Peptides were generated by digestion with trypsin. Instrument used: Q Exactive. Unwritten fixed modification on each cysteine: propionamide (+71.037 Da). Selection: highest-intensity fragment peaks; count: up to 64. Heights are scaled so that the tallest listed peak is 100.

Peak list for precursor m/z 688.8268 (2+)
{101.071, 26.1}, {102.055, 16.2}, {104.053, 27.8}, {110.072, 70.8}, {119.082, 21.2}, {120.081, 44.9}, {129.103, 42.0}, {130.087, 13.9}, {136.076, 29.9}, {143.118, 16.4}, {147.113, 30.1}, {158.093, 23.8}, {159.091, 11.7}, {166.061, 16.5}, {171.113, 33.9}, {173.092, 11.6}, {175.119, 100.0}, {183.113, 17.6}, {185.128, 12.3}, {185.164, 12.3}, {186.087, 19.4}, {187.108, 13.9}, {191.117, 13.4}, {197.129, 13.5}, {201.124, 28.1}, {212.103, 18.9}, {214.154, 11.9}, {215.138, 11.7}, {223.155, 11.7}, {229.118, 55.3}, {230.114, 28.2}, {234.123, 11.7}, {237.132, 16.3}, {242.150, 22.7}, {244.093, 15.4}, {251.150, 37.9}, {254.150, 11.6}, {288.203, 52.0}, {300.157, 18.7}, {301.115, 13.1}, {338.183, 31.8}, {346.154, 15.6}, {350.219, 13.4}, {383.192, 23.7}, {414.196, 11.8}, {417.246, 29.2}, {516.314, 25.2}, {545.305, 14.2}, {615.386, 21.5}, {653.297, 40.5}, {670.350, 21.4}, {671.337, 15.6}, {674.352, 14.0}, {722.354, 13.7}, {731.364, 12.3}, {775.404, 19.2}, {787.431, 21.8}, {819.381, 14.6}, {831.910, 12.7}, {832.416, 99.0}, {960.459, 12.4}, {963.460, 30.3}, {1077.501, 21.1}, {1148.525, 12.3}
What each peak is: 101.071 imm. Q, 102.055 imm. E, 104.053 imm. M, 158.093 y1-NH3, 175.119 y1, 201.124 a2, 229.118 b2, 288.203 y2, 300.157 b3, 301.115 internal-DAN, 414.196 b4, 417.246 y3, 545.305 y4, 674.352 y5, 775.404 y6, 832.416 y7, 963.460 y8, 1077.501 y9
Best candidate: LDANMGTEQELR 0.99
PTMs: none; Chemical formula: C55H93N17O22S; Calculated mass: 1375.6402 Da; Explained intensity: 39%; Measured neutral mass: 1375.639 Da